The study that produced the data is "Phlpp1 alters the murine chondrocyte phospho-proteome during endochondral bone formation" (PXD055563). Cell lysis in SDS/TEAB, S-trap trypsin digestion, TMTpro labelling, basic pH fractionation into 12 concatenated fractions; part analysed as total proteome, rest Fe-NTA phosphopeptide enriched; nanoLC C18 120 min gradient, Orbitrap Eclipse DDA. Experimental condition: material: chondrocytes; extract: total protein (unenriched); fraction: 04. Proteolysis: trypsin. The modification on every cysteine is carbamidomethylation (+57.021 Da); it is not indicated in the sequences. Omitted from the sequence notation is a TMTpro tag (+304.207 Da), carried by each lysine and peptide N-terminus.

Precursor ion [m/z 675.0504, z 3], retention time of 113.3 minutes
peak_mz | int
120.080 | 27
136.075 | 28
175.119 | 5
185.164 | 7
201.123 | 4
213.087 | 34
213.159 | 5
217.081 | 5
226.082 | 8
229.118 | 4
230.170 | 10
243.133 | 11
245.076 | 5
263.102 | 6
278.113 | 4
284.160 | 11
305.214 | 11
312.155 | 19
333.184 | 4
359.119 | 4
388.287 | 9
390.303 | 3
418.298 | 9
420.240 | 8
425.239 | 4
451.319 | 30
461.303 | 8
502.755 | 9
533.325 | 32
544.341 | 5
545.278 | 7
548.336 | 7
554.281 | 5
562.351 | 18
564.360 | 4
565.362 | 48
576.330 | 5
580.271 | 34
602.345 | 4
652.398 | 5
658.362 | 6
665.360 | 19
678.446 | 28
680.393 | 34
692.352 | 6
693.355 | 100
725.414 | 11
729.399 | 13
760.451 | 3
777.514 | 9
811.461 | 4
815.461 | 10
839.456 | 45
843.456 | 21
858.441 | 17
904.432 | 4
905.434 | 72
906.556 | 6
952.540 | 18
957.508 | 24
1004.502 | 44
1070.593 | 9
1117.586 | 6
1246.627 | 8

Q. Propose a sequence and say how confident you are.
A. {"DCIPDVLEVINK": "secure, 99%"}

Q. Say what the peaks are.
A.
int. VL-CO	185.164
int. EV-CO	201.123
int. PD	213.087
int. VL	213.159
int. EV	229.118
int. LE	243.133
intact tag	305.214
int. PDV	312.155
b1	420.240
int. IPDV	425.239
y1	451.319
y2-NH3	548.336
int. PDVLE	554.281
y2	565.362
b2	580.271
a3	665.360
y3	678.446
b3	693.355
y4	777.514
b5	905.434
y5	906.556
b6	1004.502
b7	1117.586
b8	1246.627
Likely co-fragmented peptide: GVTYNIIVEALQNQR, 3+, precursor 674.71. Ions: y1 175.119, b2 461.303, y4 545.278, b3 562.351, y5 658.362, b4 725.414, y6 729.399, b5 839.456, y7 858.441, b6 952.540, y8 957.508, y9 1070.593